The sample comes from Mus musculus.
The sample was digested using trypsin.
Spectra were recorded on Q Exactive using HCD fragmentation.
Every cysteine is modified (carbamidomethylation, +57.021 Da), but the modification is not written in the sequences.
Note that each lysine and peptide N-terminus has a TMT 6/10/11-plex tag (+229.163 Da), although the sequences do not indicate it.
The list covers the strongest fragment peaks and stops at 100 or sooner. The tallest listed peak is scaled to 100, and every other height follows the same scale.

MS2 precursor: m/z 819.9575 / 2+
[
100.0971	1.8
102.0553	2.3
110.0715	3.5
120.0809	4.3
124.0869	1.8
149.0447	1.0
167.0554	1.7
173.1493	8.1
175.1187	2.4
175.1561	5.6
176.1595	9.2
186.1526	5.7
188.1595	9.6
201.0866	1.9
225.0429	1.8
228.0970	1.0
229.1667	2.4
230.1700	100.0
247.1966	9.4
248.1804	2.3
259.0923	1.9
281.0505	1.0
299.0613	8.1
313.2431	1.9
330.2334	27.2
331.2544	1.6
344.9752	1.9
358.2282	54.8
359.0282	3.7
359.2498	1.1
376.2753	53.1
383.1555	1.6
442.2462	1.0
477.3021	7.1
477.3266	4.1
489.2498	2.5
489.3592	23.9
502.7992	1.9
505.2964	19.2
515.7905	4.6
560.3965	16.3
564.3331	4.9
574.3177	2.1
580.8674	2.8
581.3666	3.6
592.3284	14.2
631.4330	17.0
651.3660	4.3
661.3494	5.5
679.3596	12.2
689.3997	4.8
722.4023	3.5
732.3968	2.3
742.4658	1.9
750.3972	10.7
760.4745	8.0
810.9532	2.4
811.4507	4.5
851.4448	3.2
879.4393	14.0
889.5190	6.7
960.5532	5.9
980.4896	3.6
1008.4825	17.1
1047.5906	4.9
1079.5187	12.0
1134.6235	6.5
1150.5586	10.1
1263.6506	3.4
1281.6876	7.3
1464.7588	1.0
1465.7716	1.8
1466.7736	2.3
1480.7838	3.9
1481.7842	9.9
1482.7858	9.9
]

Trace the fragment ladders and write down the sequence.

The neutral mass calculated from the precursor m/z 819.9575 and charge 2+ is 1637.900 Da.

The y-ion series, read from the C-terminus, with a start of 19.018 (water plus a proton):
y1 376.2753: +357.2575 = K(+229.16)
y2 489.3592: +113.0839 = L/I
y3 560.3965: +71.0373 = A
y4 631.4330: +71.0365 = A
y5 760.4745: +129.0415 = E
y6 889.5190: +129.0445 = E
y7 960.5532: +71.0342 = A
y8 1047.5906: +87.0374 = S
y9 1134.6235: +87.0329 = S
y10 1281.6876: +147.0641 = F
Gap between the last y ion and the whole peptide (MH+): 357.22 = Q with the terminal +229.16

Reading from the N-terminal end, the b series starts at a proton (1.007):
b1 358.2282: +357.2209 = Q with the terminal +229.16
b2 505.2964: +147.0682 = F
b3 592.3284: +87.0320 = S
b4 679.3596: +87.0312 = S
b5 750.3972: +71.0376 = A
b6 879.4393: +129.0421 = E
b7 1008.4825: +129.0432 = E
b8 1079.5187: +71.0362 = A
b9 1150.5586: +71.0399 = A
b10 1263.6506: +113.0920 = L/I
Going from the last b ion to the whole peptide (MH+ minus water): 357.25 = K(+229.16)

The spectrum matches QFSSAEEAALK, whose calculated mass is 1637.903 Da. The masses do not tell L from I, so that choice is not read from the ladders.

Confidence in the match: near certain
Marked peaks: 102.0553 is E immonium, 120.0809 is F immonium, 201.0866 is internal AE, 230.1700 is whole tag, 259.0923 is internal EE, 330.2334 is a1, 358.2282 is b1, 359.2498 is y1-NH3, 376.2753 is y1, 477.3021 is a2, 489.3592 is y2, 505.2964 is b2, 560.3965 is y3, 564.3331 is a3, 574.3177 is b3-H2O, 592.3284 is b3, 631.4330 is y4, 651.3660 is a4, 661.3494 is b4-H2O, 679.3596 is b4, 722.4023 is a5, 742.4658 is y5-H2O, 750.3972 is b5, 760.4745 is y5, 810.9532 is p-H2O++, 811.4507 is p-NH3++, 851.4448 is a6, 879.4393 is b6, 889.5190 is y6, 960.5532 is y7, 980.4896 is a7, 1008.4825 is b7, 1047.5906 is y8, 1079.5187 is b8, 1134.6235 is y9, 1150.5586 is b9, 1263.6506 is b10, 1281.6876 is y10